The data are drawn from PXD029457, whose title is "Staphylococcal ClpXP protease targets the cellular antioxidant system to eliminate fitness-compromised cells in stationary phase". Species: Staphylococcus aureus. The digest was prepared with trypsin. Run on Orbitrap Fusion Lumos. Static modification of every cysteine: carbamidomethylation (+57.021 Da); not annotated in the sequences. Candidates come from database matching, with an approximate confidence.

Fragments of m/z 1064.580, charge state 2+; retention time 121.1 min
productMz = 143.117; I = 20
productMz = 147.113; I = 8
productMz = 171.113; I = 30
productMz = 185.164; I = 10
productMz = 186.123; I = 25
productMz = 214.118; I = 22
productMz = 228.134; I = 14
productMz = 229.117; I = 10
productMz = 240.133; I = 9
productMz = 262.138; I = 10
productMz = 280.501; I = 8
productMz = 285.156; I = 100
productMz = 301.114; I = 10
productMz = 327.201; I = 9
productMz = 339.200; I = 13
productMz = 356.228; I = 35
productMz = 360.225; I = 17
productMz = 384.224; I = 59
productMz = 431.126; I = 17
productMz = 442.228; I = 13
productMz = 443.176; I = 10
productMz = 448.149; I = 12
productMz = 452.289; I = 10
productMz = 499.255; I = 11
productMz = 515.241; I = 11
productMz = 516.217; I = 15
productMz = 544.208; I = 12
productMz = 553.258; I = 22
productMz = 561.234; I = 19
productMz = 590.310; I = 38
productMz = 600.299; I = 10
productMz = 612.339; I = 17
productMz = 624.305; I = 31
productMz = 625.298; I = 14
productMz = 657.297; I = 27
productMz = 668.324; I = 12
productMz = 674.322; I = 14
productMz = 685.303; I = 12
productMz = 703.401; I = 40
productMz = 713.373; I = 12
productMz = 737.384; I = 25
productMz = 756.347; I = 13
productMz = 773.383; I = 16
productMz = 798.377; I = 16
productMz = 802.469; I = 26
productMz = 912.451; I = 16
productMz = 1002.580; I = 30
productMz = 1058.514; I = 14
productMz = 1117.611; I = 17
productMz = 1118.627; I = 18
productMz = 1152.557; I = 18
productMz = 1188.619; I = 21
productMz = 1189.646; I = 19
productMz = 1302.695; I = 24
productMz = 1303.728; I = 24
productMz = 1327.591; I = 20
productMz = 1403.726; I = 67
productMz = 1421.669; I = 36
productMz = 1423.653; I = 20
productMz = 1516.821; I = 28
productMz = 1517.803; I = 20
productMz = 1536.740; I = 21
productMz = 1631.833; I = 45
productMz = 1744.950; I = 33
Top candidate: GLNVLDITNADSLVITEAAAK
Probability: 99%
Mods: none; Calculated monoisotopic mass: 2127.1423 Da; Intensity explained: 54%; Backbone bonds with an ion: 14 of 20; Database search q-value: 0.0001; From protein: Large ribosomal subunit protein uL4 (rplD, P61058); Measured neutral mass: 2127.145 Da; Cleavage: one end was not made by the enzyme; Order not shown by the fragments: G1-L2, N9-A10, S12-L13, T16-E17
What each peak is:
- a2, 143.117
- y1, 147.113
- b2, 171.113
- int. NV-CO, 186.123
- int. NV, 214.118
- int. LN, 228.134
- int. LD, 229.117
- b3, 285.156
- int. NAD, 301.114
- int. LNV, 327.201
- a4, 356.228
- y4, 360.225
- b4, 384.224
- int. NVLD, 442.228
- y6, 590.310
- b6, 612.339
- y7, 703.401
- y8, 802.469
- y10, 1002.580
- y11, 1117.611
- y13, 1302.695
- y14, 1403.726
- y15, 1516.821
- y16, 1631.833
- y17, 1744.950